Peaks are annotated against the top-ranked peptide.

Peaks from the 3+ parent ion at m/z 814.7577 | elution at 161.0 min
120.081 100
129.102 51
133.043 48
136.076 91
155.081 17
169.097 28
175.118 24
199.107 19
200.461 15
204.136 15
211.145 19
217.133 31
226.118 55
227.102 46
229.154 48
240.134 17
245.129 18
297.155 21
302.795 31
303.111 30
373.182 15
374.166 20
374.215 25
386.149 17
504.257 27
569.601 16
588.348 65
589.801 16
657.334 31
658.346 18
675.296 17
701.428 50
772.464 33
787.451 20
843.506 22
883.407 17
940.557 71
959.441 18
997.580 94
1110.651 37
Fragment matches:
175.118 y1 +R
374.215 y3 +AQ
588.348 y5 +TL
701.428 y6 +I
772.464 y7 +A
843.506 y8 +A
940.557 y9 +P
997.580 y10 +G
1110.651 y11 +I
303.111 b3 +AAC[Carbamidomethyl]
675.296 b6 +PQF
959.441 b9 +GLN
155.081 int(GP)
169.097 int(PA)
199.107 int(PE-CO)
226.118 int(PQ)
227.102 int(PE)
240.134 int(PAA)
297.155 int(GPAA)
386.149 int(C[Carbamidomethyl]PQ)
657.334 int(PQFGLN)
120.081 imm F
133.043 imm C(cam)
Matches:
1) AAC[Carbamidomethyl]PQFGLNPEFIGPAAITLAQR (confident)
Error: -0.5 ppm | Matched intensity: 65% | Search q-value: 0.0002 | Source protein: Succinate dehydrogenase iron-sulfur subunit (frdB, B4EWY6) | Position in protein: 154-176 | Precursor neutral mass: 2441.251 Da | Peptide ends: one end was not made by the enzyme | Order taken from the database: A1-C3, P4-F6, G7-N9, P10-F12, T19-L20, A21-Q22

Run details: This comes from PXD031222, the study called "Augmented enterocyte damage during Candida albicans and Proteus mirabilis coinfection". Organisms in this study: Candida albicans and Proteus mirabilis HI4320. Recorded for this sample: strain: HI4320; medium: KBM cell culture medium; treatment: none (unconditioned medium); time: 5 h. The digesting enzyme was trypsin. Spectra were acquired on Q Exactive HF.